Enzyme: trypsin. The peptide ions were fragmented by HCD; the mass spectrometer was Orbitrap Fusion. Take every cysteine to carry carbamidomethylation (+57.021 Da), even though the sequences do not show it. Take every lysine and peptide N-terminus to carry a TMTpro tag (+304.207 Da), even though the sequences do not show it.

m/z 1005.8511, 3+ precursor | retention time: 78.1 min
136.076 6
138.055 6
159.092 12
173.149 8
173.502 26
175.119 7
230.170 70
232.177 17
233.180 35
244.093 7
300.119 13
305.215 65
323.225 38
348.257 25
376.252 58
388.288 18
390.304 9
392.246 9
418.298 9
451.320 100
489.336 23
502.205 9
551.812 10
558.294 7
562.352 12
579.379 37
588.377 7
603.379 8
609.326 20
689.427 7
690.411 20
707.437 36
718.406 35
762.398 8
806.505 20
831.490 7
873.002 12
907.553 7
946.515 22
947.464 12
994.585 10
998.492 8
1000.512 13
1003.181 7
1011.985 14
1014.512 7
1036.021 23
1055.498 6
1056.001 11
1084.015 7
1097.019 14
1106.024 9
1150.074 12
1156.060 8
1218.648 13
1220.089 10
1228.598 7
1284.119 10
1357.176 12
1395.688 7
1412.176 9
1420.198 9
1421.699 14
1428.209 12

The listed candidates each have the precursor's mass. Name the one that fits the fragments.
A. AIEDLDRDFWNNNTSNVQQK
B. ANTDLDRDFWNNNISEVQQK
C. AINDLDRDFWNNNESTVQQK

C
The matched b and y ions number 6 for A, 5 for B and 14 for C.

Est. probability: 99%
Peak assignments: 451.320: y1, 579.379: y2, 707.437: y3, 806.505: y4, 907.553: y5, 994.585: y6, 376.252: b1, 489.336: b2, 603.379: b3, 718.406: b4, 831.490: b5, 946.515: b6, 551.812: b7^2+, 609.326: b8^2+, 562.352: y2-NH3, 689.427: y3-H2O, 690.411: y3-NH3, 1097.019: b16-NH3^2+, 348.257: a1, 244.093: internal-NE, 159.092: imm W, 305.215: tag ion